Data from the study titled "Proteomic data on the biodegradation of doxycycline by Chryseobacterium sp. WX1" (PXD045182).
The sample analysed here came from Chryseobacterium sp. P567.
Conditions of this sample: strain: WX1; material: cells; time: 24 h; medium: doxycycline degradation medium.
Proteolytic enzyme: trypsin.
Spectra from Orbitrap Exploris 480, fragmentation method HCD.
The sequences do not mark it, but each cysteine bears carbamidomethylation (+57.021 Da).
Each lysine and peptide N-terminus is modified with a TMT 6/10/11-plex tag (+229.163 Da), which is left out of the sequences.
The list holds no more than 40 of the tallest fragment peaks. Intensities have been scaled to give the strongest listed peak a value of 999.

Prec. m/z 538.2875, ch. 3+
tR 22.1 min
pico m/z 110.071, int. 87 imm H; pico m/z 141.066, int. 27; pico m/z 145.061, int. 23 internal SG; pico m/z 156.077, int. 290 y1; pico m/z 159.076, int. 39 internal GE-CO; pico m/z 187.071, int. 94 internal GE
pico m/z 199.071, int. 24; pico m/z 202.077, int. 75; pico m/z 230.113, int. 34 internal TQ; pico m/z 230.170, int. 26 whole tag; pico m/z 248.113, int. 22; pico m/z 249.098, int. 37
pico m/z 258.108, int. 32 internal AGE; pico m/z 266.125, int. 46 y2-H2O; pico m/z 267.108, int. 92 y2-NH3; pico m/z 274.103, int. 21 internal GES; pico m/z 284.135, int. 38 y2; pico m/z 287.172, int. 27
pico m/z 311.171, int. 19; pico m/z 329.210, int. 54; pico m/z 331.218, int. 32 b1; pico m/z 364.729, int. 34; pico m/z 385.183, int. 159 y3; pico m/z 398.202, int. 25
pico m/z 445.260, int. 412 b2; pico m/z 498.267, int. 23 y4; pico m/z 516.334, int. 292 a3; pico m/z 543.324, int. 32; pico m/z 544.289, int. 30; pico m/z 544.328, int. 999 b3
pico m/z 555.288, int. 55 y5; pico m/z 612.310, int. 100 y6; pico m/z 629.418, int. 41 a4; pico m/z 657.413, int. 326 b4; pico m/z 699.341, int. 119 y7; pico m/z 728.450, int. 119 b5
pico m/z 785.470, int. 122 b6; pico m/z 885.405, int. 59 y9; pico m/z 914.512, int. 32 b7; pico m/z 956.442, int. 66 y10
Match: TNVIAGESGGITQH
Posterior probability: 99%
Molecular formula: C65[13C]4H114N19[15N]O24; Matched intensity: 90%; Cleavages seen: 13 of 13; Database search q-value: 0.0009; Specificity: one end was not made by the enzyme; Stretches of unproven order: none